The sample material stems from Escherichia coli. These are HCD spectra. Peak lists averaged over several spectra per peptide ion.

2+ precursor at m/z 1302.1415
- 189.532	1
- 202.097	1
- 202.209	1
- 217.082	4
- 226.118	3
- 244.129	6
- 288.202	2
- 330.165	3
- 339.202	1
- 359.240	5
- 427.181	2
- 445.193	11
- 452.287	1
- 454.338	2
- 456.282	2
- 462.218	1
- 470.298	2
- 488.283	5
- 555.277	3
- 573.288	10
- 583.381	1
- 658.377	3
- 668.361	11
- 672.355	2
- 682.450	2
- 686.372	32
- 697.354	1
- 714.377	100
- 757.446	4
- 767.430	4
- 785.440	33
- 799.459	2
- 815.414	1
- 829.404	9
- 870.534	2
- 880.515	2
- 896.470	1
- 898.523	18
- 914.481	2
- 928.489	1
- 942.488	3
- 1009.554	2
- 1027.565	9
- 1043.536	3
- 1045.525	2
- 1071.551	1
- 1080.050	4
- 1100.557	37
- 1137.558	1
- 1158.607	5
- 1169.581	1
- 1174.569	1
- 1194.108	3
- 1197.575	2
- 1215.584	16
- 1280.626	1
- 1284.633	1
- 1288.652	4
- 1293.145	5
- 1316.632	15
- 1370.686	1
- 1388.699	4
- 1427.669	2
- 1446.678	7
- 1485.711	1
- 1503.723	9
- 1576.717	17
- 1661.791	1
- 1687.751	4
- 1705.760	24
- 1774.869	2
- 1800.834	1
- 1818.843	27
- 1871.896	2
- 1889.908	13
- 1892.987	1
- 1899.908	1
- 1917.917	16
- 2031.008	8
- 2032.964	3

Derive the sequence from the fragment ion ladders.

The precursor ion (m/z 1302.1415, charge 2+) has a neutral mass of 2602.268 Da.

Take water plus a proton (19.018) as the start and read the y series from the C-terminus:
y2 288.202: +269.184 = a gap (could be L/I + R, in either order)
y3 359.240: +71.038 = A
y4 488.283: +129.043 = E
y6 714.377: +226.094 = a gap (could be E + P, in either order)
y7 829.404: +115.027 = D
y8 942.488: +113.084 = L/I
y9 1043.536: +101.048 = T
y10 1100.557: +57.021 = G
y11 1215.584: +115.027 = possibly D
y12 1316.632: +101.048 = T
y14 1576.717: +260.085 = a gap (could be E + M, in either order)
y15 1705.760: +129.043 = E
y16 1818.843: +113.083 = L/I
y17 1917.917: +99.074 = V
y18 2031.008: +113.091 = L/I
Subtracting the last y ion from MH+: 572.27 = residues left unassigned

Reading the b ions from the N-terminus, with a proton (1.007) as the start:
b2 217.082: +216.075 = a gap (could be C + L/I, or D + T, or E + S, in either order)
b3 330.165: +113.083 = L/I
b4 445.193: +115.028 = D
b5 573.288: +128.095 = K
b6 686.372: +113.084 = L/I
b7 785.440: +99.068 = V
b8 898.523: +113.083 = L/I
b9 1027.565: +129.042 = E
b10 1158.607: +131.042 = M
b12 1388.699: +230.092 = a gap (could be E + T, or M + V, in either order)
b13 1503.723: +115.024 = possibly D
b15 1661.791: +158.068 = a gap (could be A + S, or G + T, in either order)
b16 1774.869: +113.078 = L/I
b17 1889.908: +115.039 = D

Joining the ladders at b 1158.607 and y 1316.632: 129.04 = E

Reading, N- to C-terminus: [216.075]LDKLVLEMET[115.024]GTLD[226.094]EA[269.184] (unresolved stretches are given as masses). Leu and Ile weigh the same, so both are written L.

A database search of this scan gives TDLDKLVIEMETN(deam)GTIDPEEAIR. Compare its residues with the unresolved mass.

- TD: calculated 216.075, observed 216.075
- N(deam): calculated 115.027, observed 115.024
- PE: calculated 226.095, observed 226.094
- IR: calculated 269.185, observed 269.184
The peptide's calculated mass is 2602.268 Da.

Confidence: very strong, 99%
Assigned peaks: b2 at 217.082, int DK at 244.129, y2 at 288.202, b3 at 330.165, y3 at 359.240, b4-H2O at 427.181, b4 at 445.193, int KLVI at 454.338, int DKLV at 456.282, int LDKL at 470.298, y4 at 488.283, b5-H2O at 555.277, b5 at 573.288, a6 at 658.377, b6-H2O at 668.361, b6 at 686.372, y6-NH3 at 697.354, y6 at 714.377, a7 at 757.446, b7-H2O at 767.430, b7 at 785.440, y7 at 829.404, a8 at 870.534, b8-H2O at 880.515, b8 at 898.523, y8 at 942.488, b9-H2O at 1009.554, b9 at 1027.565, y9 at 1043.536, y19++ at 1080.050, y10 at 1100.557, y20++ at 1137.558, b10 at 1158.607, y21++ at 1194.108, y11-H2O at 1197.575, y11 at 1215.584, parent-H2O++ at 1293.145, y12 at 1316.632, b12-H2O at 1370.686, b12 at 1388.699, y13-H2O at 1427.669, b13-H2O at 1485.711, b13 at 1503.723, y14 at 1576.717, b15 at 1661.791, y15-H2O at 1687.751, y15 at 1705.760, b16 at 1774.869, y16-H2O at 1800.834, y16 at 1818.843, b17-H2O at 1871.896, b17 at 1889.908, y17-H2O at 1899.908, y17 at 1917.917, y18 at 2031.008